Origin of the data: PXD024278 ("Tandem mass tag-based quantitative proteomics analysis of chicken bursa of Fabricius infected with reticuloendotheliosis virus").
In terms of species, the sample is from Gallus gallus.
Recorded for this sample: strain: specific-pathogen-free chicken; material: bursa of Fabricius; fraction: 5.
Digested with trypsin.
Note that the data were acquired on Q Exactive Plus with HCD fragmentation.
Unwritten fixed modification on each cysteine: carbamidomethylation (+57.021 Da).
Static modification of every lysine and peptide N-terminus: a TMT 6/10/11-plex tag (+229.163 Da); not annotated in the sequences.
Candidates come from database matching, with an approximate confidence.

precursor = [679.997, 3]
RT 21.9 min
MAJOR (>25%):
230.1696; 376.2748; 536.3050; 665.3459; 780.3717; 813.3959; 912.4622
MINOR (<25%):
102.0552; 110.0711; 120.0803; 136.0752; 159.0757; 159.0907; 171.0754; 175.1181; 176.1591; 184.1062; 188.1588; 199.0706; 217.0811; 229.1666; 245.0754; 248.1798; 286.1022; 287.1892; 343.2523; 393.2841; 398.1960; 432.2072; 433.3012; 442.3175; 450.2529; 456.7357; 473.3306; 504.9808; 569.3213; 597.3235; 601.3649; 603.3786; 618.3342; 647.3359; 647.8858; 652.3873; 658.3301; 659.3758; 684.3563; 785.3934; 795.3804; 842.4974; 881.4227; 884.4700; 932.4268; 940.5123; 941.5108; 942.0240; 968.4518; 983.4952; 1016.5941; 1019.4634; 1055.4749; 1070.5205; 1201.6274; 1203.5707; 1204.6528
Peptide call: GYFSEVASSTDECK
Posterior probability: 0.99
Mods: only the fixed ones | Theoretical neutral mass: 2036.9767 Da | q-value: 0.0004
Assignments:
mz,ion
102.06,imm E
120.08,imm F
136.08,imm Y
159.08,internal AS
199.07,internal SE-H2O
217.08,internal SE
230.17,cleaved tag
245.08,internal DE
287.19,b1+
376.27,y1+
432.21,y5-H2O++
450.25,b2+
536.31,y2+
569.32,a3+
597.32,b3+
647.34,y3-H2O+
665.35,y3+
684.36,b4+
780.37,y4+
795.38,b5-H2O+
813.40,b5+
881.42,y5+
884.47,a6+
912.46,b6+
968.45,y6+
983.50,b7+
1055.47,y7+
1070.52,b8+